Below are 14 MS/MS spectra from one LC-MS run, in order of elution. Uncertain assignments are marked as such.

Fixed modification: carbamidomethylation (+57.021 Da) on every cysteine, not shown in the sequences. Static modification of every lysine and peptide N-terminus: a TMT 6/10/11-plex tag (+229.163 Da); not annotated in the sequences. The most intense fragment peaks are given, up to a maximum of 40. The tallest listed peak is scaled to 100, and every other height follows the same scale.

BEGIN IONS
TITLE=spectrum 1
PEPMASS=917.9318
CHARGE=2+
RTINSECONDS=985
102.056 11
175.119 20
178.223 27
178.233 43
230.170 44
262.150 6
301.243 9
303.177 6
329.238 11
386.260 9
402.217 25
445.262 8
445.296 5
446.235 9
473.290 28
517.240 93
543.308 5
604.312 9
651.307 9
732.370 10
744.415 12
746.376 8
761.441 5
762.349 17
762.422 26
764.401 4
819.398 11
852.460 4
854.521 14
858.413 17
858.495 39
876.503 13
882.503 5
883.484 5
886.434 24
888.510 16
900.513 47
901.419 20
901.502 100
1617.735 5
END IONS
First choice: SGTEQM[Oxidation]HPAPYESR (0.90)
Mass error: -1.5 ppm
Measured neutral mass: 1833.849 Da
Annotated peaks:
175.12: y1+ +R
262.15: y2+ +S
651.31: y5+ +PYE
819.40: y7+ +PA
604.31: b4+
732.37: b5+ +Q
102.06: imm E
230.17: cleaved tag

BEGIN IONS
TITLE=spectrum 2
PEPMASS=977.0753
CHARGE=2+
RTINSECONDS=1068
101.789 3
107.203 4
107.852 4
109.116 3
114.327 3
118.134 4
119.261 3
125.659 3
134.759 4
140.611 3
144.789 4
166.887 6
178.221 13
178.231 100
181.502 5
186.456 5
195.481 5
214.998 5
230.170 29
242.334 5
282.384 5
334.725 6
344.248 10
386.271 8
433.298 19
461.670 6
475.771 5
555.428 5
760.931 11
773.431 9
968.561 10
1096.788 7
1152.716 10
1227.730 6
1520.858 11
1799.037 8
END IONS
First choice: RPENPKPQDGK (0.90)
Mass error: -2.6 ppm
Measured neutral mass: 1952.136 Da
Annotated peaks:
433.30: y2+ +GK
773.43: y5+ +PQD
1227.73: y7+ +PK
386.27: b1+ +R
1520.86: b9+
760.93: b9++
968.56: prec-NH3++
230.17: cleaved tag

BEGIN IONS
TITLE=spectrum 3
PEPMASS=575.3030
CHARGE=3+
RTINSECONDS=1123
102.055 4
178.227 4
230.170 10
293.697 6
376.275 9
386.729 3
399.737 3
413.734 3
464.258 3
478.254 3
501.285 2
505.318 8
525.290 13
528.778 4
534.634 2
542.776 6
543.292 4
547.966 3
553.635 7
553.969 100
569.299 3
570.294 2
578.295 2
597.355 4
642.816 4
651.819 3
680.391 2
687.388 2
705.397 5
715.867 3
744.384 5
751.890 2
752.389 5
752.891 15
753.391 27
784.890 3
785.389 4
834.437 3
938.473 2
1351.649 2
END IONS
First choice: VREM[Oxidation]EEEAEK (0.90)
Mass error: +0.4 ppm
Measured neutral mass: 1722.887 Da
Annotated peaks:
376.28: y1+ +K
505.32: y2+ +E
705.40: y4+ +EA
834.44: y5+ +E
687.39: y4-H2O+
597.36: b3-NH3+
744.38: b4-NH3+
553.97: prec-CH4SO+++
569.30: prec-H2O+++
102.06: imm E
230.17: cleaved tag

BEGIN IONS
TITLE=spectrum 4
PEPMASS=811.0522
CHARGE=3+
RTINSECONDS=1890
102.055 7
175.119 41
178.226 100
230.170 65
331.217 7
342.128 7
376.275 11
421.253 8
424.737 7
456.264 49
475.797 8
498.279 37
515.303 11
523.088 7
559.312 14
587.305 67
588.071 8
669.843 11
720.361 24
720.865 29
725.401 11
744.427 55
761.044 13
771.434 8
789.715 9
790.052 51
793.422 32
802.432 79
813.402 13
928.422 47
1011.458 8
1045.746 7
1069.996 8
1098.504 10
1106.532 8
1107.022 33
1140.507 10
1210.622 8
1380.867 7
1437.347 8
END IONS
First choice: PEMPEDM[Oxidation]EQEEVNIPSRR (0.90)
Mass error: -0.4 ppm
Measured neutral mass: 2430.135 Da
Annotated peaks:
175.12: y1+ +R
331.22: y2+ +R
515.30: y4+ +PS
421.25: y7++ +VNI
456.26: b2+ +PE
587.31: b3+ +M
813.40: b5+ +PE
928.42: b6+ +D
498.28: y4-NH3+
725.40: y6-NH3+
1210.62: y10-NH3+
669.84: y11-H2O++
1011.46: b7-CH4SO+
1140.51: b8-CH4SO+
559.31: a3+
789.72: prec-CH4SO+++
342.13: internal PED
102.06: imm E
230.17: cleaved tag

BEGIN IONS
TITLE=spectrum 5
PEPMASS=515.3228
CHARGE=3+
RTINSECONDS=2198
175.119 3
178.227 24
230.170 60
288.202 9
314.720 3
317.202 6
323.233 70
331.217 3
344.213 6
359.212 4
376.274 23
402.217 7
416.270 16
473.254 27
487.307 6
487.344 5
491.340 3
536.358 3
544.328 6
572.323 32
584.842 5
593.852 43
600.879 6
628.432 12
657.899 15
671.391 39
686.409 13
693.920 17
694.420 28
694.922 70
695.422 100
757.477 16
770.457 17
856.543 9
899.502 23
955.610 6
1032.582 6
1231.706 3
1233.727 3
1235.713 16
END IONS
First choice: NEVVVELRK (0.99)
Mass error: -2.2 ppm
Measured neutral mass: 1542.947 Da
Annotated peaks:
376.27: y1+ +K
323.23: y3++ +LR
536.36: y7++
600.88: y8++ +E
344.21: b1+ +N
473.25: b2+ +E
572.32: b3+ +V
671.39: b4+ +V
770.46: b5+ +V
899.50: b6+ +E
584.84: b8++ +LR
628.43: y3-NH3+
314.72: y3-NH3++
757.48: y4-NH3+
856.54: y5-NH3+
955.61: y6-NH3+
544.33: a3+
230.17: cleaved tag

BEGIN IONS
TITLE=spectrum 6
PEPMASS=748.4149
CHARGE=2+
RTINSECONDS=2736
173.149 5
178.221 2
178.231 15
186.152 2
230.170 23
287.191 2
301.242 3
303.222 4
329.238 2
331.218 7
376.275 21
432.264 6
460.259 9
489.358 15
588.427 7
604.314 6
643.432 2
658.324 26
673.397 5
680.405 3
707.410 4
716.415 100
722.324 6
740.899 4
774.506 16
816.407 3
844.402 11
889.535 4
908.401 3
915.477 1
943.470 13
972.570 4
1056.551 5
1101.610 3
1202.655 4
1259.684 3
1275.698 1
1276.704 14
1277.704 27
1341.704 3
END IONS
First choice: TEM[Oxidation]DWVLK (0.99)
Mass error: -0.4 ppm
Measured neutral mass: 1494.815 Da
Annotated peaks:
376.28: y1+ +K
489.36: y2+ +L
588.43: y3+ +V
774.51: y4+ +W
889.54: y5+ +D
331.22: b1+ +T
460.26: b2+ +E
722.32: b4+ +M[Oxidation]D
908.40: b5+ +W
972.57: y6-CH4SO+
1101.61: y7-CH4SO+
658.32: b4-CH4SO+
844.40: b5-CH4SO+
943.47: b6-CH4SO+
1056.55: b7-CH4SO+
303.22: a1+
432.26: a2+
716.42: prec-CH4SO++
230.17: cleaved tag

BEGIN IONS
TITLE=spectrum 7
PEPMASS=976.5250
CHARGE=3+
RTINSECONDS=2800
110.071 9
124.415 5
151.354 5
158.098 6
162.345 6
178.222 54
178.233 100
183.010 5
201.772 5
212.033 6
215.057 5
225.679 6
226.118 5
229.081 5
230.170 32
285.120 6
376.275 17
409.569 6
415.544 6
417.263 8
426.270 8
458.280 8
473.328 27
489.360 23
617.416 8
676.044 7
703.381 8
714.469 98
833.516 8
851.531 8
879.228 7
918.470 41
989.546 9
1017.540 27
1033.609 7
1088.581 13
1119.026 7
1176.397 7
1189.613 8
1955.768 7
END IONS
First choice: LDSASSQVATM[Oxidation]QGELEALHPQLK (0.99)
Mass error: +1.9 ppm
Measured neutral mass: 2926.553 Da
Annotated peaks:
376.28: y1+ +K
489.36: y2+ +L
617.42: y3+ +Q
714.47: y4+ +P
851.53: y5+ +H
426.27: y5++
458.28: b2+ +LD
703.38: b5+ +SAS
918.47: b7+ +SQ
1017.54: b8+ +V
1088.58: b9+ +A
1189.61: b10+ +T
989.55: a8+
226.12: internal PQ
110.07: imm H
230.17: cleaved tag

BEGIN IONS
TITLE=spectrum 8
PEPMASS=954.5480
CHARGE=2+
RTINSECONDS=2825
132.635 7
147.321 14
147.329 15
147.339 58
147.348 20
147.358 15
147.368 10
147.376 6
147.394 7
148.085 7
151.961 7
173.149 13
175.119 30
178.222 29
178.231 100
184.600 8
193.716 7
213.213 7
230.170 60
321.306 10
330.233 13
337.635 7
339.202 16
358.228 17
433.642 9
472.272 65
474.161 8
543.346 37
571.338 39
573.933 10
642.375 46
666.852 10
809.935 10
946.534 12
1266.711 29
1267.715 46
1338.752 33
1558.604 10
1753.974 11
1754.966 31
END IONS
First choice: QNVAPLQANEVNILR (0.90)
Mass error: +1.2 ppm
Measured neutral mass: 1907.081 Da
Annotated peaks:
175.12: y1+ +R
1266.71: y11+
358.23: b1+ +Q
472.27: b2+ +N
571.34: b3+ +V
642.38: b4+ +A
330.23: a1+
543.35: a3+
339.20: internal PLQ
230.17: cleaved tag

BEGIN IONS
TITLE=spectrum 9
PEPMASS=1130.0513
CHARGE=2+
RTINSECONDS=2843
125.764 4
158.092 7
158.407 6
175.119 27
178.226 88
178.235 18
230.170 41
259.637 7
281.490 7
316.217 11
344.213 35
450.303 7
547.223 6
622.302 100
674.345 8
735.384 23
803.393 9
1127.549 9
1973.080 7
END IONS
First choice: NYDIYTAGLSEEEQLER (0.90)
Mass error: -1.1 ppm
Measured neutral mass: 2258.088 Da
Annotated peaks:
175.12: y1+ +R
674.35: y5+
803.39: y6+ +E
344.21: b1+ +N
622.30: b3+ +YD
735.38: b4+ +I
1127.55: b8+
158.09: y1-NH3+
316.22: a1+
230.17: cleaved tag

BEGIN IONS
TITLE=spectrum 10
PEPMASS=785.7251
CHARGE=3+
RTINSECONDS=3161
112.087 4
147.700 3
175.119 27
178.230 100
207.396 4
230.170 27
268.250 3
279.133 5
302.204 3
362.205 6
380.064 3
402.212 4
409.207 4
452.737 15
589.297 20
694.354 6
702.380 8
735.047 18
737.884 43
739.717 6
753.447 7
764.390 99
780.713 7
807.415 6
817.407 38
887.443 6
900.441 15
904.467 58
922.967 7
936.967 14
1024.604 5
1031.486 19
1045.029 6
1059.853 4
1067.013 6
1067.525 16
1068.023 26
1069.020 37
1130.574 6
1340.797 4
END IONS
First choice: CQALDM[Oxidation]MISRPPGFSPFR (0.65) or CQALDMM[Oxidation]ISRPPGFSPFR (0.25)
Measured neutral mass: 2354.153 Da
Annotated peaks for the leading candidate:
175.12: y1+ +R
807.42: y7+
904.47: y8+ +P
452.74: y8++
589.30: b3+ +CQA
702.38: b4+ +L
817.41: b5+ +D
402.21: y3-NH3+
887.44: y8-NH3+
1130.57: y10-NH3+
900.44: b6-CH4SO+
1031.49: b7-CH4SO+
362.21: a1+
764.39: prec-CH4SO+++
112.09: imm R-NH3
230.17: cleaved tag

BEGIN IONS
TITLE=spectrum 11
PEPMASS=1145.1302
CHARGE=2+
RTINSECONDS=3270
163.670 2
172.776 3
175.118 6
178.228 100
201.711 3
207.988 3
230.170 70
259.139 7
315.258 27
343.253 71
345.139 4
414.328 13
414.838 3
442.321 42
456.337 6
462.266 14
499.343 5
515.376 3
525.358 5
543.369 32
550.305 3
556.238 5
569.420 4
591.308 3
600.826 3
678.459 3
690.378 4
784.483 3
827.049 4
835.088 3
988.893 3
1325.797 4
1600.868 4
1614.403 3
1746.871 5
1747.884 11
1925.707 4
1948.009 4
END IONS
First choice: LVTPGSANETSSILVESVTR (0.90)
Mass error: +1.4 ppm
Measured neutral mass: 2288.246 Da
Annotated peaks:
175.12: y1+ +R
462.27: y4+ +SVT
591.31: y5+ +E
690.38: y6+ +V
1746.87: y17+
343.25: b1+ +L
442.32: b2+ +V
543.37: b3+ +T
259.14: y2-NH3+
525.36: b3-H2O+
315.26: a1+
414.33: a2+
515.38: a3+
345.14: internal NET
556.24: internal PGSANE
230.17: cleaved tag

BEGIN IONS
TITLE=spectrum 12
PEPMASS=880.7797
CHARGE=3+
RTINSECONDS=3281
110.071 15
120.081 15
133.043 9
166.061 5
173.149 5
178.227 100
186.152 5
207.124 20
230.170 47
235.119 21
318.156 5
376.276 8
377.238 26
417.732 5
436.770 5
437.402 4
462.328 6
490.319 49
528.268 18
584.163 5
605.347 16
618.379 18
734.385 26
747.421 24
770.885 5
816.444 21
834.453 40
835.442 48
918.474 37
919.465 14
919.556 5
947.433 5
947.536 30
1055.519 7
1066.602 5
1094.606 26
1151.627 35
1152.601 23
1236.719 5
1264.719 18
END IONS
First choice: FIQESIFGLCPHM[Oxidation]TEDNK (0.99)
Mass error: +1.6 ppm
Measured neutral mass: 2639.317 Da
Annotated peaks:
376.28: y1+ +K
605.35: y3+ +DN
734.39: y4+ +E
835.44: y5+ +T
377.24: b1+ +F
490.32: b2+ +I
618.38: b3+ +Q
747.42: b4+ +E
834.45: b5+ +S
947.54: b6+ +I
1094.61: b7+ +F
1151.63: b8+ +G
1264.72: b9+ +L
918.47: y6-CH4SO+
816.44: b5-H2O+
462.33: a2+
1236.72: a9+
207.12: internal PH-CO
235.12: internal PH
110.07: imm H
120.08: imm F
133.04: imm C(cam)
230.17: cleaved tag

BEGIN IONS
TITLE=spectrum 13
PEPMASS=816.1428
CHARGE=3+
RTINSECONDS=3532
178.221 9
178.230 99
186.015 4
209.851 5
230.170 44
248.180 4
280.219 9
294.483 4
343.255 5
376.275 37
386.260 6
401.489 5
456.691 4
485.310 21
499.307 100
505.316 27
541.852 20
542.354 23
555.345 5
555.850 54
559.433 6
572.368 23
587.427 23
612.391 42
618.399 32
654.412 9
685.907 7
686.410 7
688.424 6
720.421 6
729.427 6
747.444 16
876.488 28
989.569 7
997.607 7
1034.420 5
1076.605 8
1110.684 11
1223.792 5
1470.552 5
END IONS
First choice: KPSPEILM[Oxidation]SLEELEK (0.99)
Mass error: +2.3 ppm
Measured neutral mass: 2445.407 Da
Annotated peaks:
376.28: y1+ +K
505.32: y2+ +E
618.40: y3+ +L
747.44: y4+ +E
876.49: y5+ +E
989.57: y6+ +L
1076.61: y7+ +S
587.43: b1+ +K
386.26: b3++ +PS
997.61: b5+ +PE
499.31: b5++
1110.68: b6+ +I
555.85: b6++
612.39: b7++ +L
685.91: b8++ +M[Oxidation]
729.43: b9++ +S
720.42: b9-H2O++
559.43: a1+
230.17: cleaved tag
686.41: b8++ iso1

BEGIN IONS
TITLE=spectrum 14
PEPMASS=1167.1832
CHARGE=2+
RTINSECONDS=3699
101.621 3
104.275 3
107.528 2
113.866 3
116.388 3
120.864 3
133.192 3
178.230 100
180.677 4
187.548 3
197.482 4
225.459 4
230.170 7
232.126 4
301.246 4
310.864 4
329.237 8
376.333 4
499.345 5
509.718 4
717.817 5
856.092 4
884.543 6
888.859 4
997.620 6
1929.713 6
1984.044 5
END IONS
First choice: VIGQSAVLPCVASGLPAPVIR (0.60)
Measured neutral mass: 2332.352 Da
Annotated peaks:
329.24: b1+ +V
499.35: b3+ +IG
884.54: b7+
997.62: b8+ +L
301.25: a1+
230.17: cleaved tag

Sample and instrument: Taxon: Rattus norvegicus. The protease used was trypsin. The measurements used Q Exactive as the mass spectrometer and HCD for fragmentation.